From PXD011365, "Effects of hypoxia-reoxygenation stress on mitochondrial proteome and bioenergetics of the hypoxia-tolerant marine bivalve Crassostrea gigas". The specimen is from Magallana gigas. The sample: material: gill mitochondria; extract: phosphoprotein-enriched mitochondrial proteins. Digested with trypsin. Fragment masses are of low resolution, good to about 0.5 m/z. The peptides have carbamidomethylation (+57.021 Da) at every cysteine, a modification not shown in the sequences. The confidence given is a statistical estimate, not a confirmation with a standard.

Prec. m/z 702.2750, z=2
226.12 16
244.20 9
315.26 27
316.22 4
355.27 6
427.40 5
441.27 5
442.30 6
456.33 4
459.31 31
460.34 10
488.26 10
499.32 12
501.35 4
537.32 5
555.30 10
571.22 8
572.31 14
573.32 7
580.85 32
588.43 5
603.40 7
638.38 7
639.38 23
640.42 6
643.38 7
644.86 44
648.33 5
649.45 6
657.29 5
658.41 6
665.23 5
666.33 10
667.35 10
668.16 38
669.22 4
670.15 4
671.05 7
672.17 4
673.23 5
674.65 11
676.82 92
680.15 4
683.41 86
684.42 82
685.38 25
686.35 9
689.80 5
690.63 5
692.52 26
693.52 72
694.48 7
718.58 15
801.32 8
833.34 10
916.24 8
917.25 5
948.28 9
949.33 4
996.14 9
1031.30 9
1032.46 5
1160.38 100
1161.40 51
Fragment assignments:
* 488.26 = y4
* 603.40 = y5 +D
* 833.34 = y7 +DD
* 948.28 = y8 +D
* 644.86 = y11(2+) +KPD
* 456.33 = b4
* 571.22 = b5 +D
* 801.32 = b7 +DD
* 916.24 = b8 +D
* 1031.30 = b9 +D
* 355.27 = y3-H2O
* 226.12 = b2-H2O
* 244.20 = y2 or b2
* 580.85 = y10(2+) or b10(2+)
* 1160.38 = y10 or b10
* 693.52 = p-H2O(2+)
* 917.25 = b8 13C
* 949.33 = y8 13C
* 1032.46 = b9 13C
Top hit: DKPDDDDDDEPK - confident, 99%
PTMs: none
Monoisotopic mass: 1402.5372 Da
Precursor mass error: -1.3 ppm
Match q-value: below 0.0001
Order not fixed by the main ion series: K2-D4, E10-K12